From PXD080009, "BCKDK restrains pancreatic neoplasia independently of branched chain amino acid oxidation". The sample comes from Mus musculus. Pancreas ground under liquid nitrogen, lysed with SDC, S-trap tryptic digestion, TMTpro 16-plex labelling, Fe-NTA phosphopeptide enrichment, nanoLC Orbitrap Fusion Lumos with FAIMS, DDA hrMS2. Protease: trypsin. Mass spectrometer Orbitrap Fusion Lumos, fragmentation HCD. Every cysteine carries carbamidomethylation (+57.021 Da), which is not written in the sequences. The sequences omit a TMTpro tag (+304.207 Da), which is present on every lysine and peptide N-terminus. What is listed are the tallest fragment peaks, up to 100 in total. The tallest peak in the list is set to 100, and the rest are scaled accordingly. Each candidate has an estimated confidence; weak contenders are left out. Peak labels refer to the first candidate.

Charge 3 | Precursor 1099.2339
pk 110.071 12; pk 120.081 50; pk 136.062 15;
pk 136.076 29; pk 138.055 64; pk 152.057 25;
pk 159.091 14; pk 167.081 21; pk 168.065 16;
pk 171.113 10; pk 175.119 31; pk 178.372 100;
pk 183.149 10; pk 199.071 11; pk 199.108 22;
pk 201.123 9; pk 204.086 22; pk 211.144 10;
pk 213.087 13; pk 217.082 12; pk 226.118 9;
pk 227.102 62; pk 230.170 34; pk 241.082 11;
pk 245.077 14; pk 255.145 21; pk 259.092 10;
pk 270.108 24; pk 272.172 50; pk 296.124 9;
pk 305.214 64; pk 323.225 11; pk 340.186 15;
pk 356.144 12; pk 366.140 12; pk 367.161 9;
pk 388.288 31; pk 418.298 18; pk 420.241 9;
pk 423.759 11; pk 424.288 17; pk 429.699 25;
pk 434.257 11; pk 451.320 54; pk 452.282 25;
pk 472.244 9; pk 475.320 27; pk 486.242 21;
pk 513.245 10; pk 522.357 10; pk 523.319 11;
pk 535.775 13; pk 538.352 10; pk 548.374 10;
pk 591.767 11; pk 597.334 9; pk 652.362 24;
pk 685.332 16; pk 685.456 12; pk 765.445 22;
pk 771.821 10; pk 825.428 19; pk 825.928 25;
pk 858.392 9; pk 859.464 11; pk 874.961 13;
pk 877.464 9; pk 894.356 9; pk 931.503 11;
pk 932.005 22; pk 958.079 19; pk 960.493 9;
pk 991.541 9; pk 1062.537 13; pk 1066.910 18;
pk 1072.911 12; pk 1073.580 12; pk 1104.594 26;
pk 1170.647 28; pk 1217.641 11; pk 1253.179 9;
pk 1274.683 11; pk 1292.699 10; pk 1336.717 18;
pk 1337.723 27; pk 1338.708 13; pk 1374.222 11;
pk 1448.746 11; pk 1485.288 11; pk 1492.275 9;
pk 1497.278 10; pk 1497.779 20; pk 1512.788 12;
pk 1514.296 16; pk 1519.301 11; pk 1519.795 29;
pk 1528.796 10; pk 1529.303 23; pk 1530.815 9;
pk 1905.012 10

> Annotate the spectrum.
175.119: y1 +R, 272.172: y2 +P, 859.464: y8, 1170.647: y11 +PTL, 452.282: b1 +F, 523.319: b2 +A, 652.362: b3 +E, 765.445: b4 +L, 991.541: b6 +PE, 825.428: b11(2+), 874.961: b12(2+) +V, 931.503: b13(2+) +L, 255.145: y2-NH3, 1336.717: y13-H3PO4, 424.288: a1, 340.186: int(ELP), 356.144: int(PEE), 120.081: imm(F), 305.214: tag ion, 825.928: b11(2+) isotope, 932.005: b13(2+) isotope, 1337.723: y13-H3PO4 isotope

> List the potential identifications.
FAELPEFRPEEVLPS(ph)PTLQSLATSPR - very strong

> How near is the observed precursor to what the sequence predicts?
The calculated value is m/z 1099.2360, and the resulting error is -1.9 ppm.